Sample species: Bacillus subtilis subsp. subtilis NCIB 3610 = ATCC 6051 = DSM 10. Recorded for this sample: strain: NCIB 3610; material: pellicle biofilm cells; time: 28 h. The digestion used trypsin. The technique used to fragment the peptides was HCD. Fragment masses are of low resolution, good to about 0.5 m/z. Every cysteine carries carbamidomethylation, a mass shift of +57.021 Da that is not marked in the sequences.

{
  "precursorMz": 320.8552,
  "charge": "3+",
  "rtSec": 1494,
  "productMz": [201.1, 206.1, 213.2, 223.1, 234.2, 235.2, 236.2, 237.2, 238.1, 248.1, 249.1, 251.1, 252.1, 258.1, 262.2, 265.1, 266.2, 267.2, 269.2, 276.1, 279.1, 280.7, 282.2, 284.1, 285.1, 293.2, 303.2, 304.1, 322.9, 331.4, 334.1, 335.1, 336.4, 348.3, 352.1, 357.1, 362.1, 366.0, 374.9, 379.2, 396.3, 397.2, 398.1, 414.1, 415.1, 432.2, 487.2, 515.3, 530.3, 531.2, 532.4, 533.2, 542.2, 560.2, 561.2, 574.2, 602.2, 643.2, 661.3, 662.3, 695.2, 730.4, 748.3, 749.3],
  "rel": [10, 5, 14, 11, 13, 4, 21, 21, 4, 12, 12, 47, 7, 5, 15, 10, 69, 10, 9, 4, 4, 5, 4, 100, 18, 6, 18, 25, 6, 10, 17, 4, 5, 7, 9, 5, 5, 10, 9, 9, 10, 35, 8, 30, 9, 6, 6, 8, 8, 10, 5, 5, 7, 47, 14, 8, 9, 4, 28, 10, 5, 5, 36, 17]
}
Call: VLSTYLHK (confidence 98%)
Mass error: -0.3 ppm | Share of listed intensity explained: 46% | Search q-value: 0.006 | Taxon: Bacillus subtilis | Neutral mass: 959.544 Da | Residues whose order the peaks leave open: V1-L2, H7-K8
Labelled peaks: y2 = 284.1 | y2-H2O = 266.2 | y4 = 560.2 | y6 = 748.3 | y3 = 397.2 | y5 = 661.3 | y6 M+1 = 749.3 | y4 M+1 = 561.2 | b2 = 213.2 | y5++ = 331.4 | b4++ = 201.1 | y5 M+1 = 662.3 | y6++ = 374.9 | y3 M+1 = 398.1 | y4++ = 280.7 | y6-H2O = 730.4